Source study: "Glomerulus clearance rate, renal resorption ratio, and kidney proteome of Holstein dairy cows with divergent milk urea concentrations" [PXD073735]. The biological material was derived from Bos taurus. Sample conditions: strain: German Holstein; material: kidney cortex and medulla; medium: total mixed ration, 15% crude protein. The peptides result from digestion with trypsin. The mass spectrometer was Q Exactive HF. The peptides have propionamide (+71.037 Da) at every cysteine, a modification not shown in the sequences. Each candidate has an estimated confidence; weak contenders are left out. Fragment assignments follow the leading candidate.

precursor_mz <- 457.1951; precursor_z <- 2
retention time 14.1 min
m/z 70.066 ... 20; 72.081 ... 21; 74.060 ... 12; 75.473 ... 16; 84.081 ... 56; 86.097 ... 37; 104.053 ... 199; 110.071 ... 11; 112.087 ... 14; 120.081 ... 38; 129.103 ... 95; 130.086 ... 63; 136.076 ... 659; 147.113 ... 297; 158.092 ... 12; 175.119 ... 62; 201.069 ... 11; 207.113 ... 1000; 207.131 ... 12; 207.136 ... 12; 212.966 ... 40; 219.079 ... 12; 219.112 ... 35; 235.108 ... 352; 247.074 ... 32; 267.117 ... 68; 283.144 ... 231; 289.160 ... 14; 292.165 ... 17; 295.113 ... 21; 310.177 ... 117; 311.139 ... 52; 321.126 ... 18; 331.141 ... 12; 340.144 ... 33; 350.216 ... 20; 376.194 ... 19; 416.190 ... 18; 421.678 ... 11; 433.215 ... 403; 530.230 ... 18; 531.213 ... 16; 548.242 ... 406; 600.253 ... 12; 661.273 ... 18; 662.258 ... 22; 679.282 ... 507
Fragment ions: 104.053 Imm-M, 112.087 Imm-R-NH3, 136.076 Imm-Y, 158.092 y(1)-NH3, 175.119 y(1), 207.113 a(2), 219.079 internal-MD-CO, 235.108 b(2), 247.074 internal-MD, 267.117 internal-YM-CO, 289.160 y(2), 295.113 internal-YM, 331.141 y(6)-H2O^2, 340.144 y(6)^2, 376.194 y(3), 416.190 y(4)-NH3, 421.678 y(7)^2, 433.215 y(4), 530.230 y(5)-H2O, 531.213 y(5)-NH3, 548.242 y(5), 661.273 y(6)-H2O, 662.258 y(6)-NH3, 679.282 y(6)
Best match: AYMDGSNR
ID confidence: secure, 99%
Modifications: none
Error: -0.3 ppm
Bonds covered: 7 of 7
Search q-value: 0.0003
Protein: Low-density lipoprotein receptor-related protein 2 (LRP2, F1N6H1)
Taxon: Bos taurus
Stretches of unproven order: none